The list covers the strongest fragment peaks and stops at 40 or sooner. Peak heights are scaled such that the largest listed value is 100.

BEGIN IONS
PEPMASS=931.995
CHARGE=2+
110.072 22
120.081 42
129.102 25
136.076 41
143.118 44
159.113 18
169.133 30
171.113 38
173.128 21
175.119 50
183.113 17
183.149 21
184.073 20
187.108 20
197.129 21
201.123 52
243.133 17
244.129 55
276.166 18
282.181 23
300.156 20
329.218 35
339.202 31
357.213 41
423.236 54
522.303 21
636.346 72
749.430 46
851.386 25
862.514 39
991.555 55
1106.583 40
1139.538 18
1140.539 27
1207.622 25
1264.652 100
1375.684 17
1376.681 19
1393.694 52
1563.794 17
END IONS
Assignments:
120.081 F immonium
143.118 internal-GL-CO
159.113 internal-SV-CO
171.113 internal-GL
173.128 a2
175.119 y1
183.113 b2-H2O
187.108 internal-SV
201.123 b2
243.133 internal-LE
244.129 internal-SVG
276.166 y2
282.181 b3-H2O
300.156 internal-GLE
329.218 a4
339.202 b4-H2O
357.213 b4
423.236 y3
522.303 y4
636.346 y5
749.430 y6
862.514 y7
991.555 y8
1106.583 y9
1207.622 y10
1264.652 y11
1375.684 y12-H2O
1376.681 y12-H2O isotope
1393.694 y12
1563.794 y14
Sequences that fit:
1. ISVGLEGTDELINVFTR - very strong
Modifications: none | Calculated monoisotopic mass: 1861.9785 Da | Explained intensity: 81% | Bond coverage: 15 of 16 | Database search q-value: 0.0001 | Species: Neurospora crassa

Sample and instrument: Species of origin: Neurospora crassa. Recorded for this sample: strain: FGSC 2489; genotype: wild type; medium: Vogel's salts, pre-grown on 2% sucrose; treatment: glucomannodextrins; dose: 2 mM; time: 2 minute. Digest: trypsin. Recorded on Q Exactive.